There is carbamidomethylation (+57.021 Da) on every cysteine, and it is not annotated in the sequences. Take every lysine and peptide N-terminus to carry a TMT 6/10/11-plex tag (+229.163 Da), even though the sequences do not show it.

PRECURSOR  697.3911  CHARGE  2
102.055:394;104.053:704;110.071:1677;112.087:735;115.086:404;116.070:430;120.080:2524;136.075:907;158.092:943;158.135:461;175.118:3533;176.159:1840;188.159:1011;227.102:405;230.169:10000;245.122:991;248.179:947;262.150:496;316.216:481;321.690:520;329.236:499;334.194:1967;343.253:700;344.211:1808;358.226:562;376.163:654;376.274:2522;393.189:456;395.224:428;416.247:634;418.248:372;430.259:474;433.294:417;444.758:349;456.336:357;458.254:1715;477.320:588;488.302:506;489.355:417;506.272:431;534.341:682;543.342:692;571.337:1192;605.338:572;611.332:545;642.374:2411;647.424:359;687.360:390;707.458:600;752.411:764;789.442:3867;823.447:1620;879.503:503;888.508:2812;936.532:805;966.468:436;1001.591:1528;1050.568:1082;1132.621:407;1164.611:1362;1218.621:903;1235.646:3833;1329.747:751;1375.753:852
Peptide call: NNLAFVLMSR [0.99]
Mods: only the fixed ones
Molecular formula: C59[13C]4H105N16[15N]O16S
Calculated monoisotopic mass: 1392.7750 Da
Mass error: -5.3 ppm
Explained intensity: 58%
Bonds covered: 9 of 9
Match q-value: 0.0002
Protein match: alpha-amylase (NEMVEDRAFT_v1g244710, A7SEK4)
Species: Nematostella vectensis
Precursor neutral mass: 1392.768 Da
Order taken from the database: none
Matched peaks:
y_1	175.118
y_2	262.150
y_3	393.189
y_4	506.272
y_5	605.338
y_6	752.411
y_7	823.447
y_8	936.532
y_9	1050.568
b_1	344.211
b_2	458.254
b_3	571.337
b_4	642.374
b_5	789.442
b_6	888.508
b_7	1001.591
y_1-NH3	158.092
y_2-NH3	245.122
y_3-NH3	376.163
a_1	316.216
a_2	430.259
a_3	543.342
imm(M)	104.053
imm(R-NH3)	112.087
imm(F)	120.080
tag ion	230.169

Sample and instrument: The sample comes from Nematostella vectensis. Conditions of this sample: material: decellularized mesoglea (extracellular matrix). The digesting enzyme was trypsin. Instrument = Q Exactive.